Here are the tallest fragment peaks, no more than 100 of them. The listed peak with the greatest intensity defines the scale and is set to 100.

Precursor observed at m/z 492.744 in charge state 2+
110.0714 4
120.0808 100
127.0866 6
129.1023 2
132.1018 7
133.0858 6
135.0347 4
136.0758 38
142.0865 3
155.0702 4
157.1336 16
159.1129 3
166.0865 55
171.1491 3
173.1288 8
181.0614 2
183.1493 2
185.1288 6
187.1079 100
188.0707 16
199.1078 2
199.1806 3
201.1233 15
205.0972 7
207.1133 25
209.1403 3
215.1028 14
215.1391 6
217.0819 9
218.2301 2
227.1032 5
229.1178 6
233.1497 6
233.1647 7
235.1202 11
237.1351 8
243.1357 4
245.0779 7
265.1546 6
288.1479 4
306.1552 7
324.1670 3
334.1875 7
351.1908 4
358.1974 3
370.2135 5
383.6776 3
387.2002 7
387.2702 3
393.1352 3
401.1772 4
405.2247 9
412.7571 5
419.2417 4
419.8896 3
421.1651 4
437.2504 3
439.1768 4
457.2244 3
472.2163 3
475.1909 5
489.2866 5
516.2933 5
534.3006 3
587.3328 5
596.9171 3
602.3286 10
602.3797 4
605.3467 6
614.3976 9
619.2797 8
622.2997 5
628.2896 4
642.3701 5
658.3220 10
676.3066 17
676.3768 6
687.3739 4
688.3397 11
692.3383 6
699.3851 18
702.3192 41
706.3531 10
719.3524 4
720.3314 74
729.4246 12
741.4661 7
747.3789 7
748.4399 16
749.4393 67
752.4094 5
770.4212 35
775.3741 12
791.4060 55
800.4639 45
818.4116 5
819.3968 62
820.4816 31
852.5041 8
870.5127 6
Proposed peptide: DERAFTVF
Certainty: confident, 99%
Modifications: none
Intensity explained: 34%
Bond coverage: 6 of 7
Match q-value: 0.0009
Measured neutral mass: 983.473 Da
Stretches of unproven order: D1-E2
Peaks accounted for: y1 +F = 166.0865 | y2 +V = 265.1546 | b2 +DE = 245.0779 | b3 +R = 401.1772 | b4 +A = 472.2163 | b5 +F = 619.2797 | b6 +T = 720.3314 | b7 +V = 819.3968 | b6-H2O = 702.3192 | a2 = 217.0819 | a6 = 692.3383 | a7 = 791.4060 | immonium F = 120.0808
Likely interfering peptide: DVAPHVSLF, charge 2, m/z 492.76; its peaks: b2 = 215.1028 | y5 = 602.3286 | y6 = 699.3851 | b7 = 706.3531 | y7 = 770.4212

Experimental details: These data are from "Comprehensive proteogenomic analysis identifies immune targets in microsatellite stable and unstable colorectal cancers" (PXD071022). Sample organism: Homo sapiens. Experimental condition: material: primary tumor tissue (large intestine); clinical group: colorectal adenocarcinoma; extract: HLA class I peptides (W6/32 immunoprecipitation). The peptides went into the measurement without being digested by a protease. Acquisition instrument: Orbitrap Ascend.